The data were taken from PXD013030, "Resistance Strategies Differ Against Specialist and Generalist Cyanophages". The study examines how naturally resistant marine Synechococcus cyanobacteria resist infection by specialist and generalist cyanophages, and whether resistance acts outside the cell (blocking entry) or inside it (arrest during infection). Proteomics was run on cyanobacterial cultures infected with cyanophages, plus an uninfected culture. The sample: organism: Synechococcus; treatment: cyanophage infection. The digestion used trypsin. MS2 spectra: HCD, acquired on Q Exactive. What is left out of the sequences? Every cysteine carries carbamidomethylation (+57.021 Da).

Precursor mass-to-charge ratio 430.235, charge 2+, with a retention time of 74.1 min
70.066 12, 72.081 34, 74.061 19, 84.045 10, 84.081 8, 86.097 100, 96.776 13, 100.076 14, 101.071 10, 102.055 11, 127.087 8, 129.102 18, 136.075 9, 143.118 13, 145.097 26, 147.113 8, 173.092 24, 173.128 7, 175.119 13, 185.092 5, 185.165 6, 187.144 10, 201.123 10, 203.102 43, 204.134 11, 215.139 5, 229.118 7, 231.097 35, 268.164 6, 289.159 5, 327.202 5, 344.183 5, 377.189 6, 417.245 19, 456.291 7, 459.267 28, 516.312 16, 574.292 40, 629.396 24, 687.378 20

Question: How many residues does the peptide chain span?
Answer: Its length is 8 residues.

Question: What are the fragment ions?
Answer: 175.12 = y(1)+, 289.16 = y(2)+, 459.27 = y(4)+, 574.29 = y(5)+, 687.38 = y(6)+, 173.09 = b(2)+, 268.16 = b(3)-H2O+, 145.10 = a(2)+, 74.06 = imm. T, 86.10 = imm. L/I

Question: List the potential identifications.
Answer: ATLDGINR
Estimated confidence: 0.99

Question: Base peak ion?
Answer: Peak at m/z 86.097, assigned imm. L/I: the immonium ion of leucine or isoleucine.

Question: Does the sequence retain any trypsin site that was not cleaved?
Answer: No.

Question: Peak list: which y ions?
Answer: y1, y2, y4, y5 and y6.